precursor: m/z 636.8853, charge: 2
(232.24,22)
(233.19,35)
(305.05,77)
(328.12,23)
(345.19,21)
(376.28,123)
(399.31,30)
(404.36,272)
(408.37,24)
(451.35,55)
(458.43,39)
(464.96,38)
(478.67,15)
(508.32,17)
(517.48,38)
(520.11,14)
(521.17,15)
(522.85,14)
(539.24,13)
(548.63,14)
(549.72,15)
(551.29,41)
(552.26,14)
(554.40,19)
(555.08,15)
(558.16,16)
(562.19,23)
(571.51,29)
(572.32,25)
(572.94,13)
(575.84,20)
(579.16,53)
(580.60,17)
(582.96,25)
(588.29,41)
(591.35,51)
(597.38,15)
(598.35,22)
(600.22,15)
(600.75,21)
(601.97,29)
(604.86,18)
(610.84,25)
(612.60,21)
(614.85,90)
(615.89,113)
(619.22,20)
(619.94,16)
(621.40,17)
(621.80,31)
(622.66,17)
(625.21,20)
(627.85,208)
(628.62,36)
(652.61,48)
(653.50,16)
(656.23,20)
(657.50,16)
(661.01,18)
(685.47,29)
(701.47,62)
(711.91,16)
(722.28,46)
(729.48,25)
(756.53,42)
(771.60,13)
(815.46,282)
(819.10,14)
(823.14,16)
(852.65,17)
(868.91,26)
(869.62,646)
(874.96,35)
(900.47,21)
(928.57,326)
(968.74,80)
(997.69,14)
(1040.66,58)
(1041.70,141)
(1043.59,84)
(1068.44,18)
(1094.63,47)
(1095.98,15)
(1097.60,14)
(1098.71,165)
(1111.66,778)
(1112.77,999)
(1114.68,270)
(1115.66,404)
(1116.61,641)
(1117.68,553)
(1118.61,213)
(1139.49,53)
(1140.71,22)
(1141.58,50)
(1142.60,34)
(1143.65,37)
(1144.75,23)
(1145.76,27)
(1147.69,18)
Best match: [TMTpro]-VFTYLIGR (99%)
PTMs: a TMTpro tag on the N-terminus; Calculated monoisotopic mass: 1271.7562 Da; Mass error: -0.2 ppm; Intensity explained: 26%; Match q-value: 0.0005; Source protein: Voltage-dependent calcium channel subunit alpha-2/delta-4 (Cacna2d4, Q5RJF7); Location: 406-413; Taxon: Mus musculus; Measured neutral mass: 1271.756 Da; Order not shown by the fragments: F2-Y4
Assigned peaks:
m/z 232.24: y2
m/z 345.19: y3
m/z 376.28: a1
m/z 404.36: b1
m/z 458.43: y4
m/z 627.85: precursor-H2O^2
m/z 815.46: b4
m/z 869.62: y7
m/z 928.57: b5
m/z 1041.70: b6
m/z 1098.71: b7

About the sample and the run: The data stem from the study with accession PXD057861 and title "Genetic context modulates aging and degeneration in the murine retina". The specimen is from Mus musculus. Experimental condition: material: retina; mixed conditions: nine mouse strains at 4, 12 and 18 months, both sexes, plus pooled carrier channel. The digestion used trypsin. For these measurements the instrument was Orbitrap Eclipse and fragmentation was done by CID. Fragments were measured at unit resolution, so match them within 0.5 m/z.